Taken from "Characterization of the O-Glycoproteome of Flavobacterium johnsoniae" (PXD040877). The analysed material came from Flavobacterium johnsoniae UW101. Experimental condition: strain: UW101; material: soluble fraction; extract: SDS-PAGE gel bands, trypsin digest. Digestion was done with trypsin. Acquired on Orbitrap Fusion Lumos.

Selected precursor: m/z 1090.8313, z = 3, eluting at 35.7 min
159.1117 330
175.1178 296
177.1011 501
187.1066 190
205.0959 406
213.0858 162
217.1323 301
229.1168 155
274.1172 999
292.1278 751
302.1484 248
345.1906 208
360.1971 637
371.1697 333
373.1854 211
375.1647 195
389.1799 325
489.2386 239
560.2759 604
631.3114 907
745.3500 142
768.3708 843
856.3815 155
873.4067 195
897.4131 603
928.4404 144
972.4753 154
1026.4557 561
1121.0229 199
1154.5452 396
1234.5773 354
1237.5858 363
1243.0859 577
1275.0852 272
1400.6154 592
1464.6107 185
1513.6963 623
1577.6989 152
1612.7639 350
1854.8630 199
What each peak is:
175.12  y1
360.20  y3
489.24  y4
560.28  y5
631.31  y6
768.37  y7
897.41  y8
1026.46  y9
1154.55  y10
1464.61  y12
1577.70  y13
1275.09  y22^2+
205.10  b2
292.13  b3
1237.59  y11-CH4SO
1400.62  y12-CH4SO
1513.70  y13-CH4SO
1612.76  y14-CH4SO
1854.86  y16-CH4SO
1243.09  y22-CH4SO^2+
274.12  b3-H2O
373.19  b4-H2O
177.10  a2
159.11  internal SV-CO
187.11  internal SV
229.12  internal VE
302.15  internal PFG
389.18  internal PFGS
Leading candidate: GFSVETTPFGSIENQVIM(diox)M(ox)KEEHAAEGQR (85%) or other (15%)
Chemical formula: C138H216N38O50S2 | Theoretical neutral mass: 3269.4969 Da | Precursor error: -7.6 ppm | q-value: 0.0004 | Species: Flavobacterium johnsoniae | Measured neutral mass: 3269.472 Da